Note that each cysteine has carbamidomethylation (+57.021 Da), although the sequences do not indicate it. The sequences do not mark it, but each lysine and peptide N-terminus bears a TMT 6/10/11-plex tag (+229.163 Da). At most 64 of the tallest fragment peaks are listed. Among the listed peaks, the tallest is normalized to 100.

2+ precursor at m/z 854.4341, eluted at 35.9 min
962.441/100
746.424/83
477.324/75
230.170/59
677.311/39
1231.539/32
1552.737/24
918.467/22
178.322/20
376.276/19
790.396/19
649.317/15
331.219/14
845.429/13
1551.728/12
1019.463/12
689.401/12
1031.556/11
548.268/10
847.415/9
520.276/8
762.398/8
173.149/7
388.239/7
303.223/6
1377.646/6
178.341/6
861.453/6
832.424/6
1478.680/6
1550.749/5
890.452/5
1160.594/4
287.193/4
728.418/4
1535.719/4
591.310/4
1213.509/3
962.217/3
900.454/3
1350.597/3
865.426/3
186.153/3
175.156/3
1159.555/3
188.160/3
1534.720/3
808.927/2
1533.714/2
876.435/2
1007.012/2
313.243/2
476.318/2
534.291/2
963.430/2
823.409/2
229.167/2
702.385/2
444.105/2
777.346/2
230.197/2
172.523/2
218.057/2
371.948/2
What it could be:
- TGCELGDGPDTK (99%)
PTMs: only the fixed ones
Calculated monoisotopic mass: 1706.8551 Da
Mass error: -0.8 ppm
Cleavages seen: 10 of 11
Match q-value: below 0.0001
Order taken from the database: P9-D10
Peaks accounted for:
962.441	b(7)
746.424	y(5)
477.324	y(2)
230.170	tag ion
677.311	b(4)
1231.539	b(10)
918.467	y(7)
376.276	y(1)
790.396	b(5)
649.317	a(4)
331.219	b(1)
845.429	prec-H2O²⁺
1019.463	b(8)
689.401	y(4)
1031.556	y(8)
548.268	b(3)
847.415	b(6)
520.276	a(3)
762.398	a(5)
388.239	b(2)
303.223	a(1)
1377.646	y(11)
861.453	y(6)
1160.594	y(9)
728.418	y(5)-H2O
900.454	y(7)-H2O
218.057	internal GC

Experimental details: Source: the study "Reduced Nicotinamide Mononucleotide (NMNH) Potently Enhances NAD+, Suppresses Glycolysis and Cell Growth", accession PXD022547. The origin of the sample is Homo sapiens. The study tests whether reduced nicotinamide mononucleotide (NMNH) raises NAD+ and NADH more strongly than NMN and how it affects glycolysis, the TCA cycle and cell growth. Proteomics of human cultured cells treated with NMNH or control used TMT sixplex labelling, so each run holds a mix of conditions, apparently split into HPLC fractions. Conditions of this sample: material: cultured cells. The proteins had been digested by trypsin. Setup: Orbitrap Fusion Lumos, HCD.